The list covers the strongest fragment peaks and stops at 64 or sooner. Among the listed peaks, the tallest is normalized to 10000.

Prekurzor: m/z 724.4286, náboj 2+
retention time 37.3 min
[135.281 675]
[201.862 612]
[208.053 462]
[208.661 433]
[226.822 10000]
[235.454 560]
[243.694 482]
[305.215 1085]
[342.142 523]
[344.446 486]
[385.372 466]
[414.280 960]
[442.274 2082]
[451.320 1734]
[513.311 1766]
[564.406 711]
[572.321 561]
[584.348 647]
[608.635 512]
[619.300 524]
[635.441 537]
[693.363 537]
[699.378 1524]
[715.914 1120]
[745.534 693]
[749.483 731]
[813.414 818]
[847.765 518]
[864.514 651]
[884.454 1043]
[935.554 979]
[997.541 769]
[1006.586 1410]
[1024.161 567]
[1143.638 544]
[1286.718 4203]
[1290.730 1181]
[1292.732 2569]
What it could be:
* [TMTpro]-HAADNALK[TMTpro], probability 99%
Modified residues: a TMTpro tag on the N-terminus and a TMTpro tag on K8
Error: -0.9 ppm
Neutral mass: 1446.843 Da
Order taken from the database: none
Ions assigned:
305.215 → cleaved tag
414.280 → a1
442.274 → b1
451.320 → y1
513.311 → b2
564.406 → y2
584.348 → b3
635.441 → y3
699.378 → b4
715.914 → precursor-NH3++
749.483 → y4
813.414 → b5
864.514 → y5
884.454 → b6
935.554 → y6
997.541 → b7
1006.586 → y7

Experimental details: Digest: trypsin. The measurements were made on Orbitrap Fusion Lumos.